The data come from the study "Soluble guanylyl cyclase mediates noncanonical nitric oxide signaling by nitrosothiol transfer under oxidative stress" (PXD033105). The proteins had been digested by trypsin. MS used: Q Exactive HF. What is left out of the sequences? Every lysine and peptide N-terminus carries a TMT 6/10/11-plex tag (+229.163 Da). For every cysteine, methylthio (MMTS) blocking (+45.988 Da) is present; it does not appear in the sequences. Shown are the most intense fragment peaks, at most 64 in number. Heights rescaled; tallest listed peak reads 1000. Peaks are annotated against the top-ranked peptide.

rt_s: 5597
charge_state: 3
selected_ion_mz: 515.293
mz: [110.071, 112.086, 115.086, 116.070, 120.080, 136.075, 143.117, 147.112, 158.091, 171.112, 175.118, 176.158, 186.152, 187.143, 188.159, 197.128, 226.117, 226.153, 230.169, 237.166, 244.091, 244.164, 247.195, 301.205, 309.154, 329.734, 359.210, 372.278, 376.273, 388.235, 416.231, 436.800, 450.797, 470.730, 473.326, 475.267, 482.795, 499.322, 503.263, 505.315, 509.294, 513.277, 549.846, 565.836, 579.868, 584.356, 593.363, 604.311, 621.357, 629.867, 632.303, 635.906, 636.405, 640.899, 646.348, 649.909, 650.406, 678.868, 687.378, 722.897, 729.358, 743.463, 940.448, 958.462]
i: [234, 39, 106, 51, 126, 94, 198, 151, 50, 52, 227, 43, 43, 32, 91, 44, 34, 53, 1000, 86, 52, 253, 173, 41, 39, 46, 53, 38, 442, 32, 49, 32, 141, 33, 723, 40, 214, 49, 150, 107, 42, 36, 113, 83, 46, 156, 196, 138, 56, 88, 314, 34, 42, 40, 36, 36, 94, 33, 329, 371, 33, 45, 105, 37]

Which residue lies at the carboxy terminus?
K, lysine.

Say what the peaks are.
230.169 whole tag; 237.166 y2 2+; 359.210 b1; 376.273 y1; 388.235 a2; 416.231 b2; 473.326 y2; 475.267 a3; 503.263 b3; 604.311 a4; 632.303 b4; 729.358 b5; 940.448 b7-H2O; 958.462 b7

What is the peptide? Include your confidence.
- EGSEPQTLPK (high, 99%)